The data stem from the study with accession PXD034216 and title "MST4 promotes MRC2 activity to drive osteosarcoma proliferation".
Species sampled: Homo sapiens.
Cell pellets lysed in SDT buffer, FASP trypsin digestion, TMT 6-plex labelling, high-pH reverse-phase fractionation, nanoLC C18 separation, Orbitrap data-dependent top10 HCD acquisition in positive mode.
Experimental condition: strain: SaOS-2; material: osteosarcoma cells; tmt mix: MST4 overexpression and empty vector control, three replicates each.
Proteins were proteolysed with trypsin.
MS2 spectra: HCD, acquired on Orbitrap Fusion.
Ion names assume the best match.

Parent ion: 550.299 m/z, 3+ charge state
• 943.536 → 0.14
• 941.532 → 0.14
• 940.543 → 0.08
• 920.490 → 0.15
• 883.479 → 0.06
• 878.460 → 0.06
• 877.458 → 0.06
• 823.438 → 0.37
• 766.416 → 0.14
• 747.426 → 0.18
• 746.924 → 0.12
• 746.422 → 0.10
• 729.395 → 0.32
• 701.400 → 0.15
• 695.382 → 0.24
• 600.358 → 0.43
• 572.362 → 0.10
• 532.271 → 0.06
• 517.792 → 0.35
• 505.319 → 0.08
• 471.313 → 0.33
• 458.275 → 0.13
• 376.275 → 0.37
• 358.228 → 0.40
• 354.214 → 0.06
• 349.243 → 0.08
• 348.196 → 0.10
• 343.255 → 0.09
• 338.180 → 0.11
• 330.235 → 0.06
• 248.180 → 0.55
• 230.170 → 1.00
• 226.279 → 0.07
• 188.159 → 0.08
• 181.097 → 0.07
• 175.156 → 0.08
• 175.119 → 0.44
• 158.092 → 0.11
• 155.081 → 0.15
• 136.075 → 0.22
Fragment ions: y1 at 175.119; y4 at 458.275; y7 at 695.382; y7(2+) at 348.196; y8 at 766.416; y9 at 823.438; y10 at 920.490; b1 at 358.228; b2 at 471.313; b3 at 600.358; b4 at 729.395; b6 at 883.479; y1-NH3 at 158.092; y3-NH3 at 354.214; a1 at 330.235; a3 at 572.362; a4 at 701.400; PG internal at 155.081; T(-h2o)P internal at 181.097; tag ion at 230.170
Proposed peptide: (tmt)-QLEEPGAGT(-h2o)PSPVR
Posterior probability: 80%
Alternatives: (tmt)-QLEEPGAGTPS(-h2o)PVR (10%)
The peaks do not settle the modification site.
Neutral mass: 1647.875 Da